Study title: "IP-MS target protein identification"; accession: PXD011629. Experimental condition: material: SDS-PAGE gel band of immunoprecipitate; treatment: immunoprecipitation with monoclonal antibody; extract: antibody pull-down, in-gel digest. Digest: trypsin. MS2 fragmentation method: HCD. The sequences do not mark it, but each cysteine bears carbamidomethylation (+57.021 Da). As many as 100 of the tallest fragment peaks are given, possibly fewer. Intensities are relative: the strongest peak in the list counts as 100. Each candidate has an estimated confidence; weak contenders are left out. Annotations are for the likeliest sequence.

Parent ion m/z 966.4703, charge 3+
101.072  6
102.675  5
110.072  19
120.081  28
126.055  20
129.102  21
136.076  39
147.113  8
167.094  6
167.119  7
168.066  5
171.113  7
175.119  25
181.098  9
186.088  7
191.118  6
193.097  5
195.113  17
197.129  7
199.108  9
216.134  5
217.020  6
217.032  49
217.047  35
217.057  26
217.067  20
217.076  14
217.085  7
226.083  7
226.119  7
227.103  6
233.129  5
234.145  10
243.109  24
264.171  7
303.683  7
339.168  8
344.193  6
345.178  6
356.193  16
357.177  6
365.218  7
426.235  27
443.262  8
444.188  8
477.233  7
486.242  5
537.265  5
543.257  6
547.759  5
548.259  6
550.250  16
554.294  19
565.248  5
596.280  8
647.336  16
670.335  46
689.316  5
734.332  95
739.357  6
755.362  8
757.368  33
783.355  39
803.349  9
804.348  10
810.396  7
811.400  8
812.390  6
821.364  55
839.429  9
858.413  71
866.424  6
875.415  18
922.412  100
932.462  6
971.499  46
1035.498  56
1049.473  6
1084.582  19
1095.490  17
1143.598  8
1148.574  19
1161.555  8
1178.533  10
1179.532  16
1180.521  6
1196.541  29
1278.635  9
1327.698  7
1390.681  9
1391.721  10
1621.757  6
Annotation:
mz,ion
175.119,y1 +R
227.103,y3++ +MM(+15.99)
550.250,y4 +P
734.332,y6 +PS
821.364,y7 +S
922.412,y8 +T
1035.498,y9 +L
1148.574,y10 +L
1390.681,y12 +NQ
783.355,b7
1095.490,b11
548.259,b11++
1196.541,b12 +T
1621.757,b16
811.400,b16++
875.415,b17++ +Q
670.335,y6-CH4SO
757.368,y7-CH4SO
803.349,y7-H2O
804.348,y7-NH3
858.413,y8-CH4SO
971.499,y9-CH4SO
1084.582,y10-CH4SO
1178.533,b12-H2O
1179.532,b12-NH3
689.316,b14-NH3++
866.424,b17-H2O++
191.118,a2
755.362,a7
171.113,int. TP-CO
181.098,int. TP-H2O
186.088,int. GQ
199.108,int. TP
243.109,int. QN
356.193,int. LNQ
426.235,int. PTLN
554.294,int. PTLNQ
101.072,imm Q
110.072,imm H
120.081,imm F
Likeliest peptide: FAGQNQHPSGATPTLNQLLTSPSPMM(+15.99)R (possible) or FAGQNQHPSGATPTLNQLLTSPSPM(+15.99)MR (possible)
Source protein: AT-rich interactive domain-containing protein 1B (ARID1B, Q8NFD5) | Location: 488-514 | Organism: Homo sapiens | Measured neutral mass: 2896.389 Da